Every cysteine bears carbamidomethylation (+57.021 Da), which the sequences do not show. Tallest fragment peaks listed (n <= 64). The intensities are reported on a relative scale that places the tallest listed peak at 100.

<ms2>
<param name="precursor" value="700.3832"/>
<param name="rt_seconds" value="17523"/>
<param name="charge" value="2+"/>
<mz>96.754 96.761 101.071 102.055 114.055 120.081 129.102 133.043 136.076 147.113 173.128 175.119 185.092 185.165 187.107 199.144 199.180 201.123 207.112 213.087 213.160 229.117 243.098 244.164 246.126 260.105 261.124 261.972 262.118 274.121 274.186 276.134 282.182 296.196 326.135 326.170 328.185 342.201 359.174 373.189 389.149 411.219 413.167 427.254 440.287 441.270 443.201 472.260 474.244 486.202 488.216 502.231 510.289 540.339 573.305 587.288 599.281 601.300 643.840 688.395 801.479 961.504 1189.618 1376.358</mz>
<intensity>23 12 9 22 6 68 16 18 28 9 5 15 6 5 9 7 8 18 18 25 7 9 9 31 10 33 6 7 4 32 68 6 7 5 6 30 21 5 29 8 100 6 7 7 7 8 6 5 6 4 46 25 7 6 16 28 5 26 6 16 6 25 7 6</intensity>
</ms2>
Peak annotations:
- y1, 175.119
- y2, 274.186
- y6, 688.395
- y7, 801.479
- y8, 961.504
- y10, 1189.618
- y11++, 643.840
- b3, 326.170
- b5, 599.281
- C(cam) immonium, 133.043
Best candidate: LPDICLSIVDVR, 99%
Molecular formula: C61H106N16O19S
Theoretical neutral mass: 1398.7541 Da
Mass error: -1.6 ppm
Share of listed intensity explained: 19%
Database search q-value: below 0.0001
Source protein: 3-beta hydroxysteroid dehydrogenase/isomerase domain-containing protein (TRIADDRAFT_19972, B3RM41)
Precursor neutral mass: 1398.752 Da
Order taken from the database: S7-D10

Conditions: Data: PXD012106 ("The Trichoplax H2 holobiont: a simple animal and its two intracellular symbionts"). Organism: Trichoplax sp. H2. Experimental condition: material: whole animals. Digestion enzyme: trypsin. Setup: Q Exactive, HCD.